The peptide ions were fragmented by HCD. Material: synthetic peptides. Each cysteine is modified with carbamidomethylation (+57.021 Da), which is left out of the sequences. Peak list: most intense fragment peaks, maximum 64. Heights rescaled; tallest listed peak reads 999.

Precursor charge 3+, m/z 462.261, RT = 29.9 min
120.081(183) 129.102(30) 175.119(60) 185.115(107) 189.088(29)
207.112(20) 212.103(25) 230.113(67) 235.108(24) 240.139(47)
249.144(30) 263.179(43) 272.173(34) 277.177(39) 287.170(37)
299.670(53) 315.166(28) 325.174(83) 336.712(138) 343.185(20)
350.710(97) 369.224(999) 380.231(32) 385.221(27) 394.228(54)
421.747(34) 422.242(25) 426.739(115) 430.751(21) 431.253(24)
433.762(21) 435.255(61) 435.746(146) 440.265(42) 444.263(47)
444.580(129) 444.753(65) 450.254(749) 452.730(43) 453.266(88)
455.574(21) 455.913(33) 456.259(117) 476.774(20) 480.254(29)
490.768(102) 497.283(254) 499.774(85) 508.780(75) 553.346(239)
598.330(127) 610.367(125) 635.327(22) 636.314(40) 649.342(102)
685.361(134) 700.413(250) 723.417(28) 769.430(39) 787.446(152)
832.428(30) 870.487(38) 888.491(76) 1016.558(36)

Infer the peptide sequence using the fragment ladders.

The precursor's neutral mass is 1383.761 Da, given m/z 462.261 and charge 3+.

We read the y series from the C-terminus, starting from water plus a proton (19.018):
y1 175.119: +156.101 = R
y2 272.173: +97.054 = P
y3 369.224: +97.051 = P
y4 497.283: +128.059 = Q
y5 598.330: +101.047 = T
y6 685.361: +87.031 = S
y7 832.428: +147.067 = F
MH+ exceeds the last y ion by 552.34, corresponding to a gap, not read here

b ions in order from the N-terminus, measured from a proton (1.007):
b 440.265: +439.258 = a gap, not read here
b 553.346: +113.081 = L/I
b 700.413: +147.067 = F
b 787.446: +87.033 = S
b 888.491: +101.045 = T
b 1016.558: +128.067 = Q
Difference between MH+ less water and the last b ion: 350.20 = a gap, not read here

From these steps alone: (439.258 Da)LFSTQPPR. Each L may be isoleucine.

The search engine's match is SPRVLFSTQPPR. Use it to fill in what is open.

439.258 Da is SPRV, whose residues add up to 439.254.
Its calculated mass is 1383.762 Da, and the precursor gives 1383.761.

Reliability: 0.99
Identified fragments: 120.081: imm. F | 175.119: y1 | 185.115: y3^2+ | 189.088: ST internal | 207.112: FS-CO internal | 212.103: TQ-H2O internal | 230.113: TQ internal | 235.108: FS internal | 249.144: y4^2+ | 272.173: y2 | 277.177: b5^2+ | 299.670: y5^2+ | 343.185: y6^2+ | 350.710: b6^2+ | 369.224: y3 | 385.221: b7-H2O^2+ | 394.228: b7^2+ | 435.746: b8-H2O^2+ | 440.265: b4 | 444.753: b8^2+ | 456.259: p-H2O^3+ | 480.254: y4-NH3 | 497.283: y4 | 499.774: b9-H2O^2+ | 508.780: b9^2+ | 553.346: b5 | 598.330: y5 | 685.361: y6 | 700.413: b6 | 769.430: b7-H2O | 787.446: b7 | 832.428: y7 | 870.487: b8-H2O | 888.491: b8 | 1016.558: b9